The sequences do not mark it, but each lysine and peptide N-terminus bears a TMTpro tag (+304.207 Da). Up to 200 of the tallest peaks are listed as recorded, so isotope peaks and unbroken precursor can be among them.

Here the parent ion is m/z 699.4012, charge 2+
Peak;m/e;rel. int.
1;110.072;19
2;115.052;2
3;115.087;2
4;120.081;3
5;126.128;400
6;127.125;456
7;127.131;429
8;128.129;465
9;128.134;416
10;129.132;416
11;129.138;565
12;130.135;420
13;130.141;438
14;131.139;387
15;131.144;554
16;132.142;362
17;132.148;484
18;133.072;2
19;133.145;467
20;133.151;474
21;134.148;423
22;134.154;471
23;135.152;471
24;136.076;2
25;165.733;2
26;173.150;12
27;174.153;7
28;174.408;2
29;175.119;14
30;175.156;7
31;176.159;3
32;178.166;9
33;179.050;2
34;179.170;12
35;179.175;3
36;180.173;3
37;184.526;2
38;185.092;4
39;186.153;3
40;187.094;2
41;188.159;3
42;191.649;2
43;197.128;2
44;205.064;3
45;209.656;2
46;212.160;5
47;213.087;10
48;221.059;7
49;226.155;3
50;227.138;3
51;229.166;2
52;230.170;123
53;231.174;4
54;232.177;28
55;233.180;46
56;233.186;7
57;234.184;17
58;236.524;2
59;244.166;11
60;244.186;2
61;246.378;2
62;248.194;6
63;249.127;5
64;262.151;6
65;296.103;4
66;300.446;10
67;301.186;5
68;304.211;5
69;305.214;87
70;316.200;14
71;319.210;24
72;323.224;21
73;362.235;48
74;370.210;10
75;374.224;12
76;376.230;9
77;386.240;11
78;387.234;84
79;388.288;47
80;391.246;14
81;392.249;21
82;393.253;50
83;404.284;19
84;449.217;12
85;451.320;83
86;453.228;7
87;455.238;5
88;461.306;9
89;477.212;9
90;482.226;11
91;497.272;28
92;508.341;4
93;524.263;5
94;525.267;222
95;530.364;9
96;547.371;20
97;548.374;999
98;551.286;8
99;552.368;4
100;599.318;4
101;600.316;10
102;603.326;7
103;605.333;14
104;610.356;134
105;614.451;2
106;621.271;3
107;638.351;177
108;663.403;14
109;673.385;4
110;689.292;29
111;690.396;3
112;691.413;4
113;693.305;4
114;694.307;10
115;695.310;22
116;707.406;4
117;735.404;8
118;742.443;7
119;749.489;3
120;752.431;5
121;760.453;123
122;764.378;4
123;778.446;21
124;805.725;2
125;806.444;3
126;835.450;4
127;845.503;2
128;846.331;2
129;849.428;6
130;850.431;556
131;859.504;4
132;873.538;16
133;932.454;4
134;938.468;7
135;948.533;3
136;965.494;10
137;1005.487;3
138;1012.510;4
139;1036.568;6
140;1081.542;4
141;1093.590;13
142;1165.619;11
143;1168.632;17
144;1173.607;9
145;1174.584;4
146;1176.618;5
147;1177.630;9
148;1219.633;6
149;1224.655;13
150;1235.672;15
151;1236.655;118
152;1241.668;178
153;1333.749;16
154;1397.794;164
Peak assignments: tag reporter (126.128); tag reporter (127.125); tag reporter (127.131); tag reporter (128.129); tag reporter (128.134); tag reporter (129.132); tag reporter (129.138); tag reporter (130.135); tag reporter (130.141); tag reporter (131.139); tag reporter (131.144); tag reporter (132.142); tag reporter (132.148); tag reporter (133.145); tag reporter (133.151); tag reporter (134.148); tag reporter (134.154); tag reporter (135.152); internal PD-CO (185.092); internal PD (213.087); intact tag (305.214); b1 (362.235); y1 (451.320); a2 (497.272); b2 (525.267); y2-H2O (530.364); y2 (548.374); a3 (610.356); b3 (638.351); y3 (663.403); prec-H2O(2+) (690.396); a4 (707.406); b4 (735.404); y4-H2O (742.443); y4 (760.453); b5 (850.431); y5 (873.538); y6 (1036.568); prec (1397.794)
First choice: GM(diox)LPDPK
Assignment confidence: probable, 90%
Mods: dioxidation on M2
Mass error: -0.2 ppm
Matched intensity: 88%
Bond coverage: 6 of 6
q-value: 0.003
Stretches of unproven order: none

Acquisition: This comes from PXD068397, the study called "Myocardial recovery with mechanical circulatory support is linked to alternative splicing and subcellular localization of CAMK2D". This sample is of Homo sapiens origin. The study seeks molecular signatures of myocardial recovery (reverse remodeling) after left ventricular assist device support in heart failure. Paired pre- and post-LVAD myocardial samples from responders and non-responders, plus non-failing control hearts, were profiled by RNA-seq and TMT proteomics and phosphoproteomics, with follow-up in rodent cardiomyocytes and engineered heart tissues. Digestion of the proteins employed trypsin. Instrument = Q Exactive HF-X. Fragment m/z values are singly charged equivalents where a charge could be assigned, and as recorded otherwise.